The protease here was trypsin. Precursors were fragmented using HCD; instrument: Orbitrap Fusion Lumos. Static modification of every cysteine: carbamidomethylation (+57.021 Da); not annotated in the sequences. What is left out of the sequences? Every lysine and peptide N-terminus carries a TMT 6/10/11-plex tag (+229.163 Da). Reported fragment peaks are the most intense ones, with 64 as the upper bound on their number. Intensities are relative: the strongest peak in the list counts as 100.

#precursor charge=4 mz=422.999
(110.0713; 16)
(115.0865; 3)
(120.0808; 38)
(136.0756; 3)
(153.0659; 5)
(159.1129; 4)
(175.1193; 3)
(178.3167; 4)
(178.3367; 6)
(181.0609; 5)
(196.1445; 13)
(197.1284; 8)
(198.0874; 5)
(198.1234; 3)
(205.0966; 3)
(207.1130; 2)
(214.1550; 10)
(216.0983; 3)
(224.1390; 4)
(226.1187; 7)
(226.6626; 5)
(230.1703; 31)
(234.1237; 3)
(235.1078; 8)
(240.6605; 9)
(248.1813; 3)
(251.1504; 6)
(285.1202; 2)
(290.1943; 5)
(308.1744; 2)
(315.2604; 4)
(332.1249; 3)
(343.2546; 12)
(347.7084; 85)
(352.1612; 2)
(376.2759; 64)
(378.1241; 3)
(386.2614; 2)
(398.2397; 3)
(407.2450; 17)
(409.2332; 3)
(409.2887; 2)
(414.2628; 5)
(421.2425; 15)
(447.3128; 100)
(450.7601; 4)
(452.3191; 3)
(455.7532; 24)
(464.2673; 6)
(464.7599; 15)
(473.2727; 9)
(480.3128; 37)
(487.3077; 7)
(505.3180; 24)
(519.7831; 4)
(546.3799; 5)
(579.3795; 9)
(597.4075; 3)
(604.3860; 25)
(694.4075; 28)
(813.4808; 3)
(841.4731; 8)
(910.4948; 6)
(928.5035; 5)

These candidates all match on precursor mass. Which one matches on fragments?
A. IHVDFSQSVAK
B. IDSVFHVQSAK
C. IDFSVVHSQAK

Answer A: IHVDFSQSVAK. Match counts for b and y ions: 14 for A, 5 for B and 3 for C.

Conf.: near certain, 99%
Annotation: y2 447.3128; b4^2 347.7084; y1 376.2759; immonium F 120.0808; b2 480.3128; tag ion 230.1703; b4 694.4075; b6-H2O^2 455.7532; immonium H 110.0713; b6^2 464.7599; b5^2 421.2425; b1 343.2546; b2^2 240.6605; b3 579.3795; b5 841.4731; internal FS 235.1078; b6-H2O 910.4948; internal SQ-H2O 198.0874; b3^2 290.1943; y3 546.3799; b6 928.5035; a1 315.2604; b7-H2O^2 519.7831; a2 452.3191; internal SQ 216.0983; a5 813.4808; internal HVD 352.1612; internal FS-CO 207.1130